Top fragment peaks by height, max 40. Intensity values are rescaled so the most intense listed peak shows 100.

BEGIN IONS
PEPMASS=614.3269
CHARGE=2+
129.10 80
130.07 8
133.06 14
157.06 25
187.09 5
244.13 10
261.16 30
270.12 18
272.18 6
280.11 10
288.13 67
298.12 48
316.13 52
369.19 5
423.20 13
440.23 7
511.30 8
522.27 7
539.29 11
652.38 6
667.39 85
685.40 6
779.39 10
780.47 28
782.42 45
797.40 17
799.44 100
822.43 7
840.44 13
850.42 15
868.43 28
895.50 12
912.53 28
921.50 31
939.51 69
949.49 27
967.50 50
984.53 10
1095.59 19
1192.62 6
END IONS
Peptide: EWIPRDAVKN, 99%
PTMs: none | Molecular formula: C55H86N16O16 | Monoisotopic mass: 1226.6408 Da | Explained intensity: 74% | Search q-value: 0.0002 | Protein's organism: Caenorhabditis elegans | Measured neutral mass: 1226.639 Da | Peptide ends: one end was not made by the enzyme
What each peak is:
y7 799.44
int. PRDAVK 667.39
a8 939.51
a2 288.13
b2 316.13
b8 967.50
b2-H2O 298.12
y7-NH3 782.42
y2 261.16
b7 868.43
y8 912.53
b8-H2O 949.49
b9 1095.59
b6 797.40
b7-H2O 850.42
y1 133.06
a7 840.44
y8-NH3 895.50
b9-H2O++ 539.29
y2-NH3 244.13
b6-H2O 779.39
int. PRDA 440.23
int. PRD 369.19

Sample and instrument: Sample origin: Caenorhabditis elegans. Sample conditions: strain: syp-4::ha(ie29); gfp::cosa-1(meIs8); genotype: HA-tagged SYP-4, GFP-tagged COSA-1; material: meiotic nuclei from germline; time: young adult (48 hours after L1); medium: peptone-enriched nematode growth medium with E. coli OP50; treatment: bait: anti-HA antibody (SYP-4::HA); extract: anti-HA immunoprecipitation, in-gel digestion. The peptides result from digestion with chymotrypsin.